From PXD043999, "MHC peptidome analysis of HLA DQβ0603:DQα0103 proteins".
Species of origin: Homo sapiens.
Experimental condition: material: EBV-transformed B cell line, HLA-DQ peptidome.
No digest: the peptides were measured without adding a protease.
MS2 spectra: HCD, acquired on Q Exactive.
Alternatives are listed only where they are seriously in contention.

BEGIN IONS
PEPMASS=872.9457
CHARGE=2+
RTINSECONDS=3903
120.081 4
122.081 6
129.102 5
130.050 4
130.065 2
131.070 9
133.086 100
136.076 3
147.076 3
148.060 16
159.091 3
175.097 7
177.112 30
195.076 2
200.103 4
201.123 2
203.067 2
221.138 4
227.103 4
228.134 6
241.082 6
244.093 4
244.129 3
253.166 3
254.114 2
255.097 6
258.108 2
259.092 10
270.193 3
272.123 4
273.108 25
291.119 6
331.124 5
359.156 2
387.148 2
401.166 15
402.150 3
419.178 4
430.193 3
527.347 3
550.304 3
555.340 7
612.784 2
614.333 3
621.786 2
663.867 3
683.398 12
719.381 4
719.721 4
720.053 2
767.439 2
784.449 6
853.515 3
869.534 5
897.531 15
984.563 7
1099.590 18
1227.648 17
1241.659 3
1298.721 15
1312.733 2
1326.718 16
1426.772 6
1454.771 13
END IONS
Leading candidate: LRWVQTLSEQVQEE
Estimated confidence: 99%
Formula: C76H121N21O26
Calculated mass: 1743.8792 Da
Matched intensity: 20%
Bonds covered: 8 of 13
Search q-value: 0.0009
From protein: Apolipoprotein E (APOE, P02649)
Residues: 55-68
Ion assignments: {"130.05": "y1-H2O", "148.06": "y1", "159.09": "imm. W", "253.17": "b2-NH3", "259.09": "y2-H2O", "270.19": "b2", "387.15": "y3-H2O", "527.35": "a4", "555.34": "b4", "683.40": "b5", "784.45": "b6", "869.53": "a7", "897.53": "b7", "984.56": "b8", "1241.66": "b10"}